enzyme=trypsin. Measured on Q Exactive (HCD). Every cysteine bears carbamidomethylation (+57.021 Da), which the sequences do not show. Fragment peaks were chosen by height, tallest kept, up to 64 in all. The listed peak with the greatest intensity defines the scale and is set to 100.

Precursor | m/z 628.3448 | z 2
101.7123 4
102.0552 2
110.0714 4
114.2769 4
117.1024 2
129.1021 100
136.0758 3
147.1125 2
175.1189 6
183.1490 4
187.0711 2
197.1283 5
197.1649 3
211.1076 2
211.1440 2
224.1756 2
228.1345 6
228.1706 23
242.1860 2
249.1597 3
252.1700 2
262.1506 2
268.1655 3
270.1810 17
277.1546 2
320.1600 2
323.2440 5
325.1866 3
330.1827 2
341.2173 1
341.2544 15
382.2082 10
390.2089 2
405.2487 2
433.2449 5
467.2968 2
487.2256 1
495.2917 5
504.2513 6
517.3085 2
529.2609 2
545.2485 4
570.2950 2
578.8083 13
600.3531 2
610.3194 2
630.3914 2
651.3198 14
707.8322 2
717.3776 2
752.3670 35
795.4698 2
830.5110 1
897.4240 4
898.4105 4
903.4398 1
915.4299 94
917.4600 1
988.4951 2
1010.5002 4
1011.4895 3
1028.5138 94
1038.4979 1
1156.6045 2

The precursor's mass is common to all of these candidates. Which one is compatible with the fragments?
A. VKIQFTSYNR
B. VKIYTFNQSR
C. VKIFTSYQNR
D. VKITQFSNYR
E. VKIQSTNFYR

B, that is, VKIYTFNQSR.

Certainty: 99%
Ion assignments: imm. Y at 136.0758; y1 at 175.1189; b2-NH3 at 211.1440; b2 at 228.1706; internal-KI at 242.1860; internal-IY-CO at 249.1597; y2 at 262.1506; internal-IY at 277.1546; b3-H2O at 323.2440; b3 at 341.2544; y3 at 390.2089; internal-KIY at 405.2487; y4-NH3 at 487.2256; y4 at 504.2513; y9-NH3++ at 570.2950; y9++ at 578.8083; y5 at 651.3198; y6 at 752.3670; y7-H2O at 897.4240; y7-NH3 at 898.4105; y7 at 915.4299; y8-H2O at 1010.5002; y8-NH3 at 1011.4895; y8 at 1028.5138; y9 at 1156.6045